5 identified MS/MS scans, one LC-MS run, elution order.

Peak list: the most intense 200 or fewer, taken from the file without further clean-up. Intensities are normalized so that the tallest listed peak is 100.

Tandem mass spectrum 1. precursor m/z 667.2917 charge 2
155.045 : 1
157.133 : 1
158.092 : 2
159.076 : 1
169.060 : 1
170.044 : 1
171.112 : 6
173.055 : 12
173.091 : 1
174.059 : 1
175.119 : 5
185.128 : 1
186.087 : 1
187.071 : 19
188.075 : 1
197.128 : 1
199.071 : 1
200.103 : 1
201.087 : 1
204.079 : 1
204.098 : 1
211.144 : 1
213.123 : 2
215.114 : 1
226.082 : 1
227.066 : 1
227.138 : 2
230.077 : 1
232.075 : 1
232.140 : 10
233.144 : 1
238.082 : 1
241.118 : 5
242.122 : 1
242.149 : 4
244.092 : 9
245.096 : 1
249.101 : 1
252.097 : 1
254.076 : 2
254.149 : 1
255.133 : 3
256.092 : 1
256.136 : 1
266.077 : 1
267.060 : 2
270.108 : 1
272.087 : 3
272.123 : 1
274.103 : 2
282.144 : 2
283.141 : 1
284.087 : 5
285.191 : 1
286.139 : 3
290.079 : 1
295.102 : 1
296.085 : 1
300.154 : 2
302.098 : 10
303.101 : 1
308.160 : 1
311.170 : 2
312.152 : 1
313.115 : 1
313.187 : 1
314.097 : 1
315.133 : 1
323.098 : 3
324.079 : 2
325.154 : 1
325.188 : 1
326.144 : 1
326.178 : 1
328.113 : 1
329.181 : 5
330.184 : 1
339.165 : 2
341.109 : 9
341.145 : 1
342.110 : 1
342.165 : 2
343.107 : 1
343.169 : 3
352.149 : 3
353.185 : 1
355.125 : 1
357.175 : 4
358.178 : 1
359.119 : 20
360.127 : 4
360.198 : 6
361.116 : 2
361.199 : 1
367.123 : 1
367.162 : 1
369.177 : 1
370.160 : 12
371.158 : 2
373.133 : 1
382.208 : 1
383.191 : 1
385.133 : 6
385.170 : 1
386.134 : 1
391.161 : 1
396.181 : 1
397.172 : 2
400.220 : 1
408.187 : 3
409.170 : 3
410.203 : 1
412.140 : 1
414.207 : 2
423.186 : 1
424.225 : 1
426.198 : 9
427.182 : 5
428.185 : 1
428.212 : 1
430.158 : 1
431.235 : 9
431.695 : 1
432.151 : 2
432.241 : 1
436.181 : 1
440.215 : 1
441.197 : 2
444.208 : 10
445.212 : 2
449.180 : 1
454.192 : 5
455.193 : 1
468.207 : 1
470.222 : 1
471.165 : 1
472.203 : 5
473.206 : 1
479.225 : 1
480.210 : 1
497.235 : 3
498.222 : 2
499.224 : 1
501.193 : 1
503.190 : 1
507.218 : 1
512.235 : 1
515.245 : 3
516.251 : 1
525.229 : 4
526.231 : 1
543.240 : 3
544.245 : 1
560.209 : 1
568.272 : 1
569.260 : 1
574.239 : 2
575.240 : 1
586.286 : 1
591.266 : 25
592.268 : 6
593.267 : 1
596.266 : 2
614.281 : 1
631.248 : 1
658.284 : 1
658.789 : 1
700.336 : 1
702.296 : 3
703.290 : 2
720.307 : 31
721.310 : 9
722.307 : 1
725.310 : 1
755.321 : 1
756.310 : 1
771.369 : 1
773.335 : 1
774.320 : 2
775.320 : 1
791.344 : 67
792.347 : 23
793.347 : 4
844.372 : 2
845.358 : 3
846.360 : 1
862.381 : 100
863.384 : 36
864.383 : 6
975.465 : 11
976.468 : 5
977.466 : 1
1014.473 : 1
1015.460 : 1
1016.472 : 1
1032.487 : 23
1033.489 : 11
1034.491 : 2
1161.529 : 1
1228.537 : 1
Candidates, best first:
  DGEGLAAEC(+57.02)AQGR (99%)
Intensity explained: 79%
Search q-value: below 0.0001
Protein: Citrate lyase, beta subunit (citE, Q5LXD8)
Neutral mass: 1332.569 Da
Labelled peaks: 155.045 b2-18, 157.133 internal LA-28, 158.092 y1-17, 159.076 internal GE-28, 169.060 internal GE-18, 171.112 internal GL, 173.055 b2, 173.091 internal AE-28, 174.059 b2 isotope, 175.119 y1, 185.128 internal LA, 186.087 internal QG, 187.071 internal GE, 188.075 internal GE isotope, 200.103 internal AQ, 201.087 internal AE, 204.079 internal C(+57.02)A-28, 215.114 y2-17, 226.082 internal GEG-18, 232.075 internal C(+57.02)A, 232.140 y2, 233.144 y2 isotope, 242.149 internal GLA, 244.092 internal GEG, 245.096 internal GEG isotope, 272.123 internal AAE, 274.103 a3, 282.144 internal EGL-18, 284.087 b3-18, 290.079 internal EC(+57.02), 300.154 internal EGL, 302.098 b3, 303.101 b3 isotope, 313.187 internal GLAA, 341.109 b4-18, 342.110 b4-18 isotope, 343.107 internal AEC(+57.02)-18, 343.169 y3-17, 357.175 internal GEGL, 358.178 internal GEGL isotope, 359.119 b4, 360.198 y3, 361.116 internal AEC(+57.02), 361.199 y3 isotope, 414.207 y4-17, 423.186 y8-17^2, 431.235 y4, 431.695 y8^2, 432.151 internal AAEC(+57.02), 432.241 y4 isotope, 444.208 a5, 445.212 a5 isotope, 454.192 b5-18, 455.193 b5-18 isotope, 472.203 b5, 473.206 b5 isotope, 515.245 a6, 516.251 a6 isotope, 525.229 b6-18, 526.231 b6-18 isotope, 543.240 b6, 544.245 b6 isotope, 574.239 y5-17, 575.240 y5-17 isotope, 586.286 a7, 591.266 y5, 592.268 y5 isotope, 593.267 y5 2nd isotope, 596.266 b7-18, 614.281 b7, 658.284 parent-18^2, 658.789 parent-18^2 isotope, 702.296 y6-18, 720.307 y6, 721.310 y6 isotope, 722.307 y6 2nd isotope, 725.310 b8-18, 773.335 y7-18, 774.320 y7-17, 775.320 y7-17 isotope, 791.344 y7, 792.347 y7 isotope, 793.347 y7 2nd isotope, 844.372 y8-18, 845.358 y8-17, 846.360 y8-17 isotope, 862.381 y8, 863.384 y8 isotope, 864.383 y8 2nd isotope, 975.465 y9, 976.468 y9 isotope, 977.466 y9 2nd isotope, 1014.473 y10-18, 1015.460 y10-17, 1016.472 y10-17 isotope, 1032.487 y10, 1033.489 y10 isotope, 1034.491 y10 2nd isotope, 1161.529 y11

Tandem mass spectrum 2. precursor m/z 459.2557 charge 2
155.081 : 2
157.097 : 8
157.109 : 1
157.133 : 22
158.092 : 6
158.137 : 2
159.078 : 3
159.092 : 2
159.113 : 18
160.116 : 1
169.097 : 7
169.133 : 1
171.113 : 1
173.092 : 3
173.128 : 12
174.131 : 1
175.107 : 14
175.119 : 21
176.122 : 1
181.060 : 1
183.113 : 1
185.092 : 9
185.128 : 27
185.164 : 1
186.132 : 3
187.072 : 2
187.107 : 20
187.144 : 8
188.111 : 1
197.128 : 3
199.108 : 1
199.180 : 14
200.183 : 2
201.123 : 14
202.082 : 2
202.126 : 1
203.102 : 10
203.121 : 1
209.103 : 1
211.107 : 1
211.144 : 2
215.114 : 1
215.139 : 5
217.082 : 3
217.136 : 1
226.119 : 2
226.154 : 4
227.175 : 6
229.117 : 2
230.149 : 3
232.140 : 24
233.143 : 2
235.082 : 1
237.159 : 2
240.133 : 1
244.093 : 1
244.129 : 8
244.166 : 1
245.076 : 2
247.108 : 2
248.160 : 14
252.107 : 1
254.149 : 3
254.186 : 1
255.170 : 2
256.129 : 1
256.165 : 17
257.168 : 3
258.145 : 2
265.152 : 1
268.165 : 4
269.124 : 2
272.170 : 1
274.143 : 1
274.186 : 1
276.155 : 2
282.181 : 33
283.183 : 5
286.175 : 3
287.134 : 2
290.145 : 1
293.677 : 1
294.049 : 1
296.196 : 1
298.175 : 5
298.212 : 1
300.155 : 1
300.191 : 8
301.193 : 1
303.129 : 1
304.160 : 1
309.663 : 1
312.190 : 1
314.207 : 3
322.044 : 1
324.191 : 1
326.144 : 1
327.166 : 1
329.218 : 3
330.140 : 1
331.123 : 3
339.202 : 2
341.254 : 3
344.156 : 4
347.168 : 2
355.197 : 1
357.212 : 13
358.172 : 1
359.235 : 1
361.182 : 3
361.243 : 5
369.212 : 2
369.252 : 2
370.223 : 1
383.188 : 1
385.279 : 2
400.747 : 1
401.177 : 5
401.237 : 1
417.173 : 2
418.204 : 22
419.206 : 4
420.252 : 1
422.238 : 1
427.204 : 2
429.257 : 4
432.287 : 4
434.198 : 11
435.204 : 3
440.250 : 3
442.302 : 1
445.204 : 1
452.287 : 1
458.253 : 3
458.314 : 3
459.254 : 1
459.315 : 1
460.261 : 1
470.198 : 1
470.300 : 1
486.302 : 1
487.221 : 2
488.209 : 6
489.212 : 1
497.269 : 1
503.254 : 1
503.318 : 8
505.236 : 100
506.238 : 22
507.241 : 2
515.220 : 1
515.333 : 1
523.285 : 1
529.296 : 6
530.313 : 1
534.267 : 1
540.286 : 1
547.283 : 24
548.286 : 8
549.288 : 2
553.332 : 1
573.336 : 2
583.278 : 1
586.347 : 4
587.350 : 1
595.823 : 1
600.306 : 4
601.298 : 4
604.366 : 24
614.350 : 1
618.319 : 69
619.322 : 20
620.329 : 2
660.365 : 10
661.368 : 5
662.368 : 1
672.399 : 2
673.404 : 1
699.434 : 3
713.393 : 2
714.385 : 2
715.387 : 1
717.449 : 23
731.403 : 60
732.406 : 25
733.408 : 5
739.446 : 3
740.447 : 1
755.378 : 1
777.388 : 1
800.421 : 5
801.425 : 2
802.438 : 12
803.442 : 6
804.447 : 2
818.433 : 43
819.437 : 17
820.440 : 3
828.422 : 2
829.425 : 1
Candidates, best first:
  VSLLSGGER (99%)
Intensity explained: 55%
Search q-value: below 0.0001
Protein: Energy-dependent translational throttle protein EttA (ettA, Q5LW96)
Neutral mass: 916.497 Da
Labelled peaks: 157.109 y1-18, 158.092 y1-17, 159.078 internal GE-28, 159.113 a2, 160.116 a2 isotope, 169.097 b2-18, 173.128 internal SL-28, 174.131 internal SL-28 isotope, 175.119 y1, 176.122 y1 isotope, 183.113 internal SL-18, 187.072 internal GE, 187.107 b2, 188.111 b2 isotope, 199.180 internal LL-28, 200.183 internal LL-28 isotope, 201.123 internal SL, 202.082 internal SGG, 202.126 internal SL isotope, 227.175 internal LL, 240.133 internal LSG-18, 244.093 internal GGE, 258.145 internal LSG, 282.181 b3-18, 283.183 b3-18 isotope, 287.134 y2-17, 296.196 internal SLL-18, 300.191 b3, 301.193 b3 isotope, 304.160 y2, 309.663 y6^2, 314.207 internal SLL, 331.123 internal SGGE, 344.156 y3-17, 361.182 y3, 401.177 y4-17, 401.237 internal SLLS, 418.204 y4, 419.206 y4 isotope, 459.254 parent^2, 487.221 y5-18, 488.209 y5-17, 489.212 y5-17 isotope, 505.236 y5, 506.238 y5 isotope, 507.241 y5 2nd isotope, 600.306 y6-18, 601.298 y6-17, 614.350 b7, 618.319 y6, 619.322 y6 isotope, 620.329 y6 2nd isotope, 713.393 y7-18, 731.403 y7, 732.406 y7 isotope, 733.408 y7 2nd isotope, 800.421 y8-18, 801.425 y8-18 isotope, 818.433 y8, 819.437 y8 isotope, 820.440 y8 2nd isotope
Likely co-fragmented peptide: IAAIISDGR [z=2] - 185.128 b2, 232.140 y2, 256.165 b3, 347.168 y3, 369.252 b4, 434.198 y4, 547.283 y5, 660.365 y6, 802.438 y8

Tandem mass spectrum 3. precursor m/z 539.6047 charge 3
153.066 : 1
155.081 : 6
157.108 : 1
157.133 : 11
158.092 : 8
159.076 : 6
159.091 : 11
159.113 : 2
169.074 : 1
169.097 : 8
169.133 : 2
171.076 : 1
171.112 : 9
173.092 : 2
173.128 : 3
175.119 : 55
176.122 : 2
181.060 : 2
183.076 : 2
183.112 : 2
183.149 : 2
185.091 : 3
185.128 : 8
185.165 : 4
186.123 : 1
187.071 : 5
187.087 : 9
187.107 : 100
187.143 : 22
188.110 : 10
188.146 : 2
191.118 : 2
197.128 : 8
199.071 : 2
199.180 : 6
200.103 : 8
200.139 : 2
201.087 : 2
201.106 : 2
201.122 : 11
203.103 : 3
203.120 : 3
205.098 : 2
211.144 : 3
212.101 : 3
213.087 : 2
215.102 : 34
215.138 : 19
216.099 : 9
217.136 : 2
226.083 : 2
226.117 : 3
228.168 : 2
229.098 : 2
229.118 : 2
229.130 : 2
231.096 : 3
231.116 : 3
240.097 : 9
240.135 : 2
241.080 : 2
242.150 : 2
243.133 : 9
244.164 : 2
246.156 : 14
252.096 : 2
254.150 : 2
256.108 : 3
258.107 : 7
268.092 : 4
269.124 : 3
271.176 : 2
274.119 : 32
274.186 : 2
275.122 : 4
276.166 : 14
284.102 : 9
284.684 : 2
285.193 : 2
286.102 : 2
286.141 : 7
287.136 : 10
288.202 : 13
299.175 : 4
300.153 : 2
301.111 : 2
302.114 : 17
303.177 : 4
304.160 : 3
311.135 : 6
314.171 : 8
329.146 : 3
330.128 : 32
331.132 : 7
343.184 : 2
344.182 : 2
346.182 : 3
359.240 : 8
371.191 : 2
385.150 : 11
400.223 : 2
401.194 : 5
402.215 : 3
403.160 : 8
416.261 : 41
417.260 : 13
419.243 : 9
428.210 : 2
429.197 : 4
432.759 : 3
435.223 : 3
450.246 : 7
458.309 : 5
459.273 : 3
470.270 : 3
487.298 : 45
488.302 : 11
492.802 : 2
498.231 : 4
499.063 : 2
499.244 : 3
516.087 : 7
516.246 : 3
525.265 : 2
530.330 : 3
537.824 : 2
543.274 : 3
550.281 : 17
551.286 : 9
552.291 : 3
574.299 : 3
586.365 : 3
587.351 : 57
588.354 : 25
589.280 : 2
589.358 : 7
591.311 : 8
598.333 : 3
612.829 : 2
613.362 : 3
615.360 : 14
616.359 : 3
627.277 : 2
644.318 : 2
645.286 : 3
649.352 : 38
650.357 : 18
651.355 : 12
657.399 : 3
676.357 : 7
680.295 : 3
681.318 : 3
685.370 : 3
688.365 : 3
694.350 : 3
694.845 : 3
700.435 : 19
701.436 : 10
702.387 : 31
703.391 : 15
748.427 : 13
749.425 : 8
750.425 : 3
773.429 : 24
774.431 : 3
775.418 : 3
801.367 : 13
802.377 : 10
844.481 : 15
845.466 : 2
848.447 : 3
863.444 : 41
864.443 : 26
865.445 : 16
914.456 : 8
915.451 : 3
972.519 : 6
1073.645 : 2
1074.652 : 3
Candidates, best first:
  DWTLEQAASQAGLAR (99%)
Intensity explained: 32%
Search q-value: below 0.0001
Protein: DNA-binding protein, putative (SPO2068, Q5LRQ7)
Neutral mass: 1615.792 Da
Labelled peaks: 157.108 y1-18, 158.092 y1-17, 159.091 imm. W, 175.119 y1, 176.122 y1 isotope, 229.130 y2-17, 242.150 internal AGL, 246.156 y2, 269.124 internal ASQ-18, 274.119 a2, 275.122 a2 isotope, 284.102 b2-18, 287.136 internal ASQ, 302.114 b2, 311.135 internal EQA-18, 329.146 internal EQA, 343.184 y7-17^2, 344.182 internal TLE, 359.240 y3, 371.191 internal LEQ, 385.150 b3-18, 403.160 b3, 416.261 y4, 470.270 y5-17, 487.298 y5, 488.302 y5 isotope, 498.231 b4-18, 516.246 b4, 598.333 y6-17, 615.360 y6, 616.359 y6 isotope, 627.277 b5-18, 645.286 b5, 649.352 y13-18^2, 685.370 y7-17, 702.387 y7, 703.391 y7 isotope, 773.429 y8, 774.431 y8 isotope, 972.519 y10

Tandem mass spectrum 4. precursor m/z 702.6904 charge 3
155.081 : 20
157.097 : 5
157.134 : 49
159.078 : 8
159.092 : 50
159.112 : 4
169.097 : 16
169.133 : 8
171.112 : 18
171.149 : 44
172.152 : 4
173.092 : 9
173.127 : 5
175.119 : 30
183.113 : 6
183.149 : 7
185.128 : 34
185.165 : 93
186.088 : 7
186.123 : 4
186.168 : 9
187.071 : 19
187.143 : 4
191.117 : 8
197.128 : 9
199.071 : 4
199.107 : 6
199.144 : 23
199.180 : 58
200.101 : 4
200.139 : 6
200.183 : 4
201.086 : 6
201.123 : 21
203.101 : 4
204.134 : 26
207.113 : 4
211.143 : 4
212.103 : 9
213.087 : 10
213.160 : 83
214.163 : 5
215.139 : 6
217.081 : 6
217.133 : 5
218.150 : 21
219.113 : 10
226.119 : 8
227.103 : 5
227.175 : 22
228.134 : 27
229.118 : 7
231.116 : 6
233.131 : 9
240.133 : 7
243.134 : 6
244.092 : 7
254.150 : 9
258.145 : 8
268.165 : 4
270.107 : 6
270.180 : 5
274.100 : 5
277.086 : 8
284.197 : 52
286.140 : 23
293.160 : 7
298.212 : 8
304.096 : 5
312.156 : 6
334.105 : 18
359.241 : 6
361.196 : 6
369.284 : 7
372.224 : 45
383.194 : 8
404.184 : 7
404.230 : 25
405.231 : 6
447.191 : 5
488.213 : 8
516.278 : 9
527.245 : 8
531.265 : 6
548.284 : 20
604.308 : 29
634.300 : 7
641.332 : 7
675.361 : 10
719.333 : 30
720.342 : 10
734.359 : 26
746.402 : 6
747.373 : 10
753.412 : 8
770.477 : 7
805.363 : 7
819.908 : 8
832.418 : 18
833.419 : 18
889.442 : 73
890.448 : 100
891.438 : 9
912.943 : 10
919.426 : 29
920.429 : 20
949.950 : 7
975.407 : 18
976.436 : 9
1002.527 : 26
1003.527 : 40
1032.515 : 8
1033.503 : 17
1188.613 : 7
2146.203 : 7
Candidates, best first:
  ILGSEGTLGEM(+15.99)LGLDAEWAK (90%)
Intensity explained: 30%
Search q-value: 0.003
Protein: Glutamate/glutamine/aspartate/asparagine ABC transporter, periplasmic substrate-binding protein (SPO0519, Q5LW24)
Neutral mass: 2105.049 Da
Labelled peaks: 159.092 imm. W, 199.180 a2, 200.139 y2-18, 200.183 a2 isotope, 201.123 y2-17, 218.150 y2, 227.175 b2, 240.133 internal LGS-18, 258.145 internal LGS, 284.197 b3, 286.140 internal GLD, 334.105 internal GEM(+15.99), 404.230 y3, 405.231 y3 isotope, 447.191 internal LGEM(+15.99), 604.308 y5, 719.333 y6, 720.342 y6 isotope, 753.412 b8-18, 832.418 y7, 833.419 y7 isotope, 889.442 y8, 1002.527 y9

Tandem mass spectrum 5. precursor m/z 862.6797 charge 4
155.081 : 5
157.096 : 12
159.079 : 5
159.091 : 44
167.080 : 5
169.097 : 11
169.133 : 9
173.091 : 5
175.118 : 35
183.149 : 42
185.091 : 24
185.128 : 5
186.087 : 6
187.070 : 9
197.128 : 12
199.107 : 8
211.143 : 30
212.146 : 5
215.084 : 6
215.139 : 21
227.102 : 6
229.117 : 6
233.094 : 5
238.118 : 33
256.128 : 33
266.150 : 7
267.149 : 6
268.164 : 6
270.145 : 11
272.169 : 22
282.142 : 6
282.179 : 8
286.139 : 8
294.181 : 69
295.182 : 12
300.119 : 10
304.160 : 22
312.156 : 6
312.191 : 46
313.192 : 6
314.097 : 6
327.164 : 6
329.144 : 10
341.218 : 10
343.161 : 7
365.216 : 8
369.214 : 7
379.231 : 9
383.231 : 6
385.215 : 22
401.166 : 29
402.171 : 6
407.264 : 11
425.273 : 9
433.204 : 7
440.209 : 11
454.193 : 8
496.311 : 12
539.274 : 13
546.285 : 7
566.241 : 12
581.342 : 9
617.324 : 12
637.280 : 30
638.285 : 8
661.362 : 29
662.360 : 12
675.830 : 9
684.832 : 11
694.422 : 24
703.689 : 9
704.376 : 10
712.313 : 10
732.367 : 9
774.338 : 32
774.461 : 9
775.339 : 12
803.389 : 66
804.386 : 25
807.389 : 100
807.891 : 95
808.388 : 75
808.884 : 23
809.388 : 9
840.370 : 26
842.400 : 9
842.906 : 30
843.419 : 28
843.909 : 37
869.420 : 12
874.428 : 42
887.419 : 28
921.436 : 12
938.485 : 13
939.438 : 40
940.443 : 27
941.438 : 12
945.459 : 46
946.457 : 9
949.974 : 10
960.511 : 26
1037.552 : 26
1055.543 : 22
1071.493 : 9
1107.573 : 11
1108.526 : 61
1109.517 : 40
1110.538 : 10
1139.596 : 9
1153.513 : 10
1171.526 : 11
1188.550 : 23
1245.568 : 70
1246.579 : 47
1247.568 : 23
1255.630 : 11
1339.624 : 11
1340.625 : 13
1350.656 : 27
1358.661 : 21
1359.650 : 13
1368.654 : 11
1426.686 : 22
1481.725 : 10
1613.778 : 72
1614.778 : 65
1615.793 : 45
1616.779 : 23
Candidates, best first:
  SPDTPVDQVMTPAPLTLAPSAIGSDVLHAMMER (99%)
Intensity explained: 54%
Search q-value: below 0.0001
Protein: Nucleotidyltransferase/CBS/cyclic nucleotide-binding domain protein (SPO1809, Q5LSF9)
Neutral mass: 3446.690 Da
Labelled peaks: 157.096 a2, 167.080 b2-18, 175.118 y1, 185.091 b2, 238.118 internal APS-18, 256.128 internal APS, 266.150 internal PAP, 270.145 internal TPA, 282.179 internal APL, 294.181 internal PLT-18, 295.182 internal PLT-18 isotope, 300.119 b3, 304.160 y2, 312.156 internal PVD, 312.191 internal PLT, 313.192 internal PLT isotope, 327.164 internal APSA, 343.161 internal VDQ, 369.214 internal LAPS, 379.231 internal PAPL, 401.166 b4, 402.171 b4 isotope, 425.273 internal PLTL, 440.209 internal PVDQ, 496.311 internal PLTLA, 566.241 y4, 637.280 y5, 638.285 y5 isotope, 712.313 b7, 774.338 y6, 775.339 y6 isotope, 807.389 y15^2, 807.891 y15^2 isotope, 808.388 y15^2 2nd isotope, 808.884 y15^2 3rd isotope, 840.370 b8, 842.906 y16^2, 887.419 y7, 921.436 b9-18, 939.438 b9, 940.443 b9 isotope, 949.974 y18^2, 1153.513 b11-18, 1171.526 b11, 1188.550 y10, 1245.568 y11, 1246.579 y11 isotope, 1339.624 b13, 1340.625 b13 isotope, 1358.661 y12, 1613.778 y15, 1614.778 y15 isotope, 1615.793 y15 2nd isotope

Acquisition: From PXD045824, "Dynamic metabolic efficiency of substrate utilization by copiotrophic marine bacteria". Organisms in this study: Alteromonas macleodii and Ruegeria pomeroyi DSS-3. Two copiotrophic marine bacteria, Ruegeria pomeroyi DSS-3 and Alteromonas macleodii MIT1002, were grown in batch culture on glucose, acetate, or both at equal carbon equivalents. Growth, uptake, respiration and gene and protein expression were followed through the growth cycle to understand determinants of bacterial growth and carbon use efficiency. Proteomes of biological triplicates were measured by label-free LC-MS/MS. Experimental condition: strain: DSS-3; material: cells; medium: acetate. Digestion protease: trypsin. Measured on Orbitrap Fusion.